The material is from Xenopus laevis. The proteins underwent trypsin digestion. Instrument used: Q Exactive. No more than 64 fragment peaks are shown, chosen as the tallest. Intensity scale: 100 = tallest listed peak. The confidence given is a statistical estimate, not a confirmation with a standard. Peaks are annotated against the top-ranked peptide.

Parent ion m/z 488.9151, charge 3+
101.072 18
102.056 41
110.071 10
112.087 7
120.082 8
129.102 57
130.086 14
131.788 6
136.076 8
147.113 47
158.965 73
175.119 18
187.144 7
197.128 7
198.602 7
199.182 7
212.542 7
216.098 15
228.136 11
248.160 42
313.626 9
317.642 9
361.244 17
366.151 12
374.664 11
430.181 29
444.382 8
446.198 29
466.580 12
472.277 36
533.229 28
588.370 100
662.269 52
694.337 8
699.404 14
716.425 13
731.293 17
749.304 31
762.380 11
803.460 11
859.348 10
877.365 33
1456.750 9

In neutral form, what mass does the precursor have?
1463.723 Da, i.e. (m/z − 1.00728) × 3.

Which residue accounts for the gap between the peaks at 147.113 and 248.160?
The separation is 101.047, consistent with threonine (T) at residue mass 101.048.

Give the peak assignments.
[(147.11, "y1 +K"), (248.16, "y2 +T"), (361.24, "y3 +L"), (588.37, "y5 +VQ"), (716.43, "y6 +Q"), (803.46, "y7 +S"), (446.20, "b4"), (533.23, "b5 +S"), (662.27, "b6 +E"), (749.30, "b7 +S"), (877.37, "b8 +Q"), (129.10, "y1-H2O"), (130.09, "y1-NH3"), (472.28, "y4-NH3"), (699.40, "y6-NH3"), (731.29, "b7-H2O"), (366.15, "b7-H2O 2+"), (859.35, "b8-H2O"), (430.18, "b8-H2O 2+"), (216.10, "internal SQ"), (228.14, "internal QV"), (101.07, "imm. Q"), (102.06, "imm. E"), (112.09, "imm. R-NH3")]

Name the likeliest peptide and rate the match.
SSRN[Deamidated]SESQVQLTK (strong, 95%)

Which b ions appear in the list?
b4, b5, b6, b7 and b8.

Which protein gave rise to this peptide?
Vitellogenin-B2 (vtgb1.S, A0A8J0V274), residues 269 to 281; it is shared, with other genes numbering 1.

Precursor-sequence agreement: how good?
+1.3 ppm, based on a calculated m/z of 488.9145.